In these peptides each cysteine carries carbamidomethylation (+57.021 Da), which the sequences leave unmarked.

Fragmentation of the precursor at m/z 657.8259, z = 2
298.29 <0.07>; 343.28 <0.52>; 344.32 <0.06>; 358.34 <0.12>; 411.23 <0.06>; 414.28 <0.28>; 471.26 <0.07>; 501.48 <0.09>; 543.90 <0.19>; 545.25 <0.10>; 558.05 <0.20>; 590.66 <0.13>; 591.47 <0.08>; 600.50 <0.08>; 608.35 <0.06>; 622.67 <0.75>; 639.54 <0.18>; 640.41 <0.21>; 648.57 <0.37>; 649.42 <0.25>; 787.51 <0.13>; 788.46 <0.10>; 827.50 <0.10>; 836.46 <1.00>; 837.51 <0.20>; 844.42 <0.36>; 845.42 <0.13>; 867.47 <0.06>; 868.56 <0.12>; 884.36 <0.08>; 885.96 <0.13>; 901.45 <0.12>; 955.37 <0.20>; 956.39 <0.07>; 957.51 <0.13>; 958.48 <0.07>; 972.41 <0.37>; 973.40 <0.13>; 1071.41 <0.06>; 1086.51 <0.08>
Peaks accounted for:
y3 343.28
b9 972.41
prec-H2O 2+ 648.57
y8 844.42
y4 414.28
b9-NH3 955.37
y10 2+ 543.90
y9 957.51
b9 isotope 973.40
y8 isotope 845.42
y7 787.51
b8 901.45
b3 358.34
y8-NH3 827.50
y5 545.25
b8-NH3 884.36
y10 1086.51
y9 isotope 958.48
b9-NH3 isotope 956.39
b4 471.26
y11 2+ 608.35
Best candidate: VEELGQNMAPAR
Certainty: confident
Theoretical neutral mass: 1313.6398 Da
Precursor error: -1.9 ppm

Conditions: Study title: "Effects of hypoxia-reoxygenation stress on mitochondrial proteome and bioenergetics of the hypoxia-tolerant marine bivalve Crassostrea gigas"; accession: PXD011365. The sample material stems from Magallana gigas. Recorded for this sample: material: gill mitochondria; extract: phosphoprotein-enriched mitochondrial proteins. Proteolysis was carried out with trypsin. Fragment m/z values are accurate only to about 0.5.